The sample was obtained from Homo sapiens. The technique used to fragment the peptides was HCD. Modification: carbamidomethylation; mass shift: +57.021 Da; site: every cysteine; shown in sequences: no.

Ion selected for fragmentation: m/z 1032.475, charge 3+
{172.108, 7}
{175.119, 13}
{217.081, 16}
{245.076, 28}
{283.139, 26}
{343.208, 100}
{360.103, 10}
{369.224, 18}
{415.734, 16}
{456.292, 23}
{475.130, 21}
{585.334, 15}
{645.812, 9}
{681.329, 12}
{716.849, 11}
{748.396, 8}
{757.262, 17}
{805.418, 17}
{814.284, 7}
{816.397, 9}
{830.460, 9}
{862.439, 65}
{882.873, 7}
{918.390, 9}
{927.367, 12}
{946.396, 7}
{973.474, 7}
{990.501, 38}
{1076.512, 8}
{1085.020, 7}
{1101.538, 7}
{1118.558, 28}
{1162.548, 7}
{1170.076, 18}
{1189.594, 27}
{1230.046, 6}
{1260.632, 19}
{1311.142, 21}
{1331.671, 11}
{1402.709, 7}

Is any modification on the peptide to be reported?
None to report.

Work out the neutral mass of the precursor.
3094.403 Da = 3 × (m/z − 1.00728).

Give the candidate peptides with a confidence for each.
{"DEDDPGQGIQQQHSSAAAAAQQGGYEIPAR": "confident, 99%"}

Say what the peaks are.
ion	m/z
y3	343.208
y8	862.439
y9	990.501
y10	1118.558
b2	245.076
y11	1189.594
internal PGQ	283.139
y4	456.292
y26^2	1311.142
b4	475.130
y12	1260.632
y23^2	1170.076
b7	757.262
y7	805.418
a2	217.081
y5	585.334
y1	175.119
b9	927.367
y13	1331.671
b3	360.103
b18^2	918.390
y6	748.396
y21-17^2	1076.512
y21^2	1085.020
y9-17	973.474
y3^2	172.108
b8	814.284
y14	1402.709
y10-17	1101.538
b17^2	882.873

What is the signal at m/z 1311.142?
The ion y26^2 gives the peak at m/z 1311.142; it corresponds to the last 26 residues (PGQGIQQQHSSAAAAAQQGGYEIPAR), charge 2+.

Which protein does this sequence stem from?
Kinesin light chain 1 (KLC1, Q07866), residues 183 to 212.

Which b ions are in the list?
b2, b3, b4, b7, b8, b9, b17 and b18.

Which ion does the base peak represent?
It is y3 at m/z 343.208: the last 3 residues (PAR), charge 1+.